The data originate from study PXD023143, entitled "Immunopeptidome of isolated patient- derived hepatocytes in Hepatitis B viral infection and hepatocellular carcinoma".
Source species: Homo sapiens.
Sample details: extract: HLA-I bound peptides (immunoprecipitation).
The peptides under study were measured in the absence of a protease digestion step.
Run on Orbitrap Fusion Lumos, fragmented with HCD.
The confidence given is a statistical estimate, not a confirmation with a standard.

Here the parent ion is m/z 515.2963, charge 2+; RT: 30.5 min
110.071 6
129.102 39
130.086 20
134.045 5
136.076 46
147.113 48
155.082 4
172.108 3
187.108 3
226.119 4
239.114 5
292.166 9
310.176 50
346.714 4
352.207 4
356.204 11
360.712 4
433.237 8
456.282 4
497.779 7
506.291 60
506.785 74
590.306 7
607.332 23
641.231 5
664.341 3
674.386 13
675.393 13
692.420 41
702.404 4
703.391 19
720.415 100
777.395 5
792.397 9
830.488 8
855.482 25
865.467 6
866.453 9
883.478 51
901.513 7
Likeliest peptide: QARPPGIYK (high, 99%)
Modifications: none
Calculated monoisotopic mass: 1028.5767 Da
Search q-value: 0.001
Taxon: Homo sapiens
Precursor neutral mass: 1028.578 Da
Residues whose order the peaks leave open: Q1-A2, P4-G6
Peaks accounted for: 720.415 = b7+; 506.785 = prec-NH3++; 506.291 = prec-H2O++; 883.478 = b8+; 310.176 = y2+; 147.113 = y1+; 136.076 = immonium Y; 692.420 = a7+; 129.102 = y1-H2O+; 855.482 = a8+; 607.332 = b6+; 130.086 = y1-NH3+; 703.391 = b7-NH3+; 674.386 = y6+; 356.204 = b3+; 866.453 = b8-NH3+; 292.166 = y2-H2O+; 830.488 = y7+; 433.237 = b8-H2O++; 590.306 = b6-NH3+; 865.467 = b8-H2O+; 702.404 = b7-H2O+; 155.082 = internal PG; 360.712 = b7++; 172.108 = a2+